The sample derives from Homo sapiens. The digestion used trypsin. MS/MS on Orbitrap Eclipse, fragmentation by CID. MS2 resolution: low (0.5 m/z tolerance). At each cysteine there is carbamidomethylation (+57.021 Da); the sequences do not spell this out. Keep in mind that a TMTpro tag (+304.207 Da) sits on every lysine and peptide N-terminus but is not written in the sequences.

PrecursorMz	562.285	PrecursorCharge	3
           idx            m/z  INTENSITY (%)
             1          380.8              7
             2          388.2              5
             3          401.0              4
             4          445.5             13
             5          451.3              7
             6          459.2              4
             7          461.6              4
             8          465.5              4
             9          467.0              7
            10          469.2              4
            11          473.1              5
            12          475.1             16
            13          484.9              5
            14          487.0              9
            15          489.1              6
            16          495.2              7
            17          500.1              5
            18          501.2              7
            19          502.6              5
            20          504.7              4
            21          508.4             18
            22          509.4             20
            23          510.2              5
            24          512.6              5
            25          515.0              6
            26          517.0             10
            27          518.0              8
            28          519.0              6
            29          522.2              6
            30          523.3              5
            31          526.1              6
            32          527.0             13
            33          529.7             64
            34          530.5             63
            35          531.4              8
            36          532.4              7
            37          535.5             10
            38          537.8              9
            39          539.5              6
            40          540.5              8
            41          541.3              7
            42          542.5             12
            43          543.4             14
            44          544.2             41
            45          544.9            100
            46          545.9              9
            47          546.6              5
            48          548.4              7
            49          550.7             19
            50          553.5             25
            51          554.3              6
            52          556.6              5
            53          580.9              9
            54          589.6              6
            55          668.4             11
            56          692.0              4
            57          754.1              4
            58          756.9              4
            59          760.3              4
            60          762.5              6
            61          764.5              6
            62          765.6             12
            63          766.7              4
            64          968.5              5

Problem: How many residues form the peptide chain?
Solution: 9 residues long.

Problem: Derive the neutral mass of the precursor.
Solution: First m/z − 1.00728, then × 3: 1683.833 Da.

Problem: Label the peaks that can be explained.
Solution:
ion	m/z
b5++	445.5
y1	451.3
y2	508.4
b6++	509.4
y6++	543.4
y3	668.4
b4	760.3

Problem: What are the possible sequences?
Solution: SHACEQCGK
Posterior probability: 99%
Could also be: none in contention

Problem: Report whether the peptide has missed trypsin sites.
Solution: None present.

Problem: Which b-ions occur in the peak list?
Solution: b4, b5 and b6.

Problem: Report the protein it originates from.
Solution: PR domain zinc finger protein 15 (PRDM15, P57071), residues 717 to 725.

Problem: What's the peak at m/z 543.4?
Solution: The peak at m/z 543.4 is the ion y6++, which here means the last 6 residues (CEQCGK), charge 2+.